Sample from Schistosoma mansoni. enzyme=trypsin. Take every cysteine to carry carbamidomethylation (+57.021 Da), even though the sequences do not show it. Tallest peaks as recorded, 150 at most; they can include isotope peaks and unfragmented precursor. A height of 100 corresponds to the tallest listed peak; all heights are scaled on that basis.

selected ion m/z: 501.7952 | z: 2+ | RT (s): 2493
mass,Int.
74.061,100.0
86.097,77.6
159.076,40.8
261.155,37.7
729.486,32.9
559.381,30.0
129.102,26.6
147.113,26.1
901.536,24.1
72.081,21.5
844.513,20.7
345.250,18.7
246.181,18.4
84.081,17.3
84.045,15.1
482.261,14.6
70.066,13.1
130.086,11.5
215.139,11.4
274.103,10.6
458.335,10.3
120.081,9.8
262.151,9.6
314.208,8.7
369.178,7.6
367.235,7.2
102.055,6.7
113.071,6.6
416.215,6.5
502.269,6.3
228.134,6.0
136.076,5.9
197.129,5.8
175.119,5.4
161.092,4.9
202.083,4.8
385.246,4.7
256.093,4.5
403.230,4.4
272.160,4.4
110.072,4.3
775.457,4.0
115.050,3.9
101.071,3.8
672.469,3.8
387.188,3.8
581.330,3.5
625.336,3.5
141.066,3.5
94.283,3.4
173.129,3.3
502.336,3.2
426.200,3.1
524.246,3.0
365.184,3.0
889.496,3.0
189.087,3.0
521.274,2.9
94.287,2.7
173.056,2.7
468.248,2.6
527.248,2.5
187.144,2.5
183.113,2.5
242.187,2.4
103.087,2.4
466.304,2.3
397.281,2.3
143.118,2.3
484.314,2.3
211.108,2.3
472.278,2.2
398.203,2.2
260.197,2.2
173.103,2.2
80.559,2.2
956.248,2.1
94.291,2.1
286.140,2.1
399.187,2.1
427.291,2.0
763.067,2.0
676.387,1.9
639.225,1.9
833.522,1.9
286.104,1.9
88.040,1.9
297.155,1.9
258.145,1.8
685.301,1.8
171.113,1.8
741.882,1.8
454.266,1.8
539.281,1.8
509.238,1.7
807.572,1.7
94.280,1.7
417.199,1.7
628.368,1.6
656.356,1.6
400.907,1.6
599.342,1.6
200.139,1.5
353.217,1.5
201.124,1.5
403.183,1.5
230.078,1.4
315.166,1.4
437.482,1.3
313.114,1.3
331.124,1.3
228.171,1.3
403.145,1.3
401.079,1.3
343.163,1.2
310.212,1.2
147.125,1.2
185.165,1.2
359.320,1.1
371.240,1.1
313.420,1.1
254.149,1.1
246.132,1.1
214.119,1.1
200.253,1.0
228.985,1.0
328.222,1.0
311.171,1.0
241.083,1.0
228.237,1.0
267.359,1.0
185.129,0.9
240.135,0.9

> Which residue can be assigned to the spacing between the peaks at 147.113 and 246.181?
The gap equals 99.068 and corresponds to valine (V), which has a residue mass of 99.068.

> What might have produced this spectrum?
1. TGDGLTIVVK (prob. 99%)

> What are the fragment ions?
{"147.11": "y1", "246.18": "y2", "345.25": "y3", "458.34": "y4", "559.38": "y5", "672.47": "y6", "729.49": "y7", "844.51": "y8", "901.54": "y9", "159.08": "b2", "274.10": "b3", "331.12": "b4", "129.10": "y1-H2O", "130.09": "y1-NH3", "228.17": "y2-H2O", "328.22": "y3-NH3", "141.07": "b2-H2O", "256.09": "b3-H2O", "313.11": "b4-H2O", "426.20": "b5-H2O", "527.25": "b6-H2O", "74.06": "a1", "143.12": "int GL-CO", "171.11": "int GL", "173.06": "int GD", "187.14": "int LT-CO", "197.13": "int LT-H2O", "215.14": "int LT", "230.08": "int GDG", "254.15": "int GLT-H2O", "272.16": "int GLT", "286.14": "int DGL", "314.21": "int TIV", "343.16": "int GDGL", "385.25": "int GLTI", "387.19": "int DGLT", "427.29": "int LTIV", "72.08": "imm. V", "84.08": "imm. K-NH3", "86.10": "imm. L/I", "88.04": "imm. D"}

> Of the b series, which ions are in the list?
b2, b3 and b4.

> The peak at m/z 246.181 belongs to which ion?
Peak at m/z 246.181, assigned y2: the last 2 residues (VK), charge 1+.

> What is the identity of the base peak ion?
m/z: 74.061 | Ion: a1 | Description: the first residue (T), charge 1+, minus CO